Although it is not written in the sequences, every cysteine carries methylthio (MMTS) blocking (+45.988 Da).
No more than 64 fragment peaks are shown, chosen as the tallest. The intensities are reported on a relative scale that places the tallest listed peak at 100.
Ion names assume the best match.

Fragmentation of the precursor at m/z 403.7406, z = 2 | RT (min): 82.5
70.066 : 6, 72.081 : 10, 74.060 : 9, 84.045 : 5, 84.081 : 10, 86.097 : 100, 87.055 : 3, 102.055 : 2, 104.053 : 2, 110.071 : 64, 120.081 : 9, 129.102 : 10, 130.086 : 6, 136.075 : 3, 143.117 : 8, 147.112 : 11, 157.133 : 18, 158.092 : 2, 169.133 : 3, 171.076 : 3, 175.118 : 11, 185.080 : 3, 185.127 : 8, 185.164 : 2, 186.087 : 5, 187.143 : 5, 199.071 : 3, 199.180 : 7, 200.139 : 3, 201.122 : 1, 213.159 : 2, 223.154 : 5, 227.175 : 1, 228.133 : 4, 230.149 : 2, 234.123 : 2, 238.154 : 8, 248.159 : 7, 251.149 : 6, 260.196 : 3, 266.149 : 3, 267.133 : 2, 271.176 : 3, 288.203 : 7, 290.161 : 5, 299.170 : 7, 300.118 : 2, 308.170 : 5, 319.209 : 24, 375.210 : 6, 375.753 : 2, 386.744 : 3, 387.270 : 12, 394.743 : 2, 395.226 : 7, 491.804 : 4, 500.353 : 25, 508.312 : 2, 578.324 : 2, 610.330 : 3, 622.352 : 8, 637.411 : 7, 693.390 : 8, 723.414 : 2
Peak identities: 147.112 y(1), 248.159 y(2), 395.226 y(3), 508.312 y(4), 622.352 y(5), 693.390 y(6), 185.127 b(2), 299.170 b(3), 129.102 y(1)-18, 130.086 y(1)-17, 230.149 y(2)-18, 157.133 a(2), 271.176 a(3), 74.060 immonium T, 84.081 immonium K-17, 86.097 immonium L/I, 87.055 immonium N, 120.081 immonium F
Peptide: LANLFTK
ID confidence: 99%
Formula: C38H63N9O10
Monoisotopic mass: 805.4698 Da
Explained intensity: 43%
Cleavages seen: 6 of 6
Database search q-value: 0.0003
Protein match: NPC intracellular sterol transporter 1-related protein 1 (NCR1, Q12200)
Location: 323-329
Species: Saccharomyces cerevisiae
Order not shown by the fragments: none

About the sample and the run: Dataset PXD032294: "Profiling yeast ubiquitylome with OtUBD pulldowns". In terms of species, the sample is from Saccharomyces cerevisiae. Sample details: material: whole cell lysate, affinity pulldown eluate; medium: YPD; time: mid-exponential phase. The digestion used trypsin. MS used: Q Exactive.